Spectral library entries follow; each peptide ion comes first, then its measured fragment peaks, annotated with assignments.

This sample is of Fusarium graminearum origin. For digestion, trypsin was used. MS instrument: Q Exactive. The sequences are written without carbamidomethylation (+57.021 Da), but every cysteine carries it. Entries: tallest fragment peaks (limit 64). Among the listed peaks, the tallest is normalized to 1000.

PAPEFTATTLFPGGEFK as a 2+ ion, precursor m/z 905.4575
  129.103 / 53 "y1-H2O+"
  136.076 / 45
  141.103 / 122 "a2+"
  147.113 / 40 "y1+"
  169.097 / 119 "b2+"
  199.109 / 174 "internal PE-CO"
  227.103 / 430 "internal PE"
  233.166 / 166 "internal LF-CO"
  261.160 / 149 "internal LF"
  270.180 / 51
  277.119 / 93 "internal EF"
  294.183 / 102 "y2+"
  298.140 / 61 "internal APE"
  300.155 / 36
  303.178 / 647
  341.146 / 137 "internal PGGE"
  346.180 / 46
  353.218 / 49
  374.172 / 271 "internal PEF"
  390.202 / 118
  395.193 / 85 "b4+"
  444.252 / 42
  447.224 / 72
  457.211 / 147
  475.220 / 96 "internal PEFT"
  480.248 / 36 "y4+"
  485.315 / 39
  488.211 / 100
  528.245 / 68
  537.265 / 55 "y5+"
  542.267 / 59 "b5+"
  546.262 / 80
  575.276 / 39
  616.311 / 78 "y6-H2O+"
  629.294 / 47
  634.321 / 1000 "y6+"
  647.305 / 48 "internal PEFTAT"
  712.331 / 39
  714.351 / 41 "b7+"
  730.345 / 37
  763.383 / 44 "y7-H2O+"
  781.390 / 336 "y7+"
  812.410 / 92 "y15-H2O++"
  821.411 / 59 "y15++"
  843.428 / 48
  857.428 / 36
  894.477 / 144 "y8+"
  896.451 / 39 "prec-H2O++"
  990.491 / 40
  995.520 / 243 "y9+"
  1096.570 / 290 "y10+"
  1132.524 / 35
  1148.539 / 320
  1149.539 / 711
  1167.608 / 251 "y11+"
  1250.642 / 38 "y12-H2O+"
  1268.654 / 300 "y12+"
  1304.641 / 51
  1305.633 / 73
  1306.635 / 75
  1415.732 / 198 "y13+"
  1418.708 / 39
  1544.765 / 71 "y14+"
  1641.815 / 96 "y15+"
Posterior probability: 0.99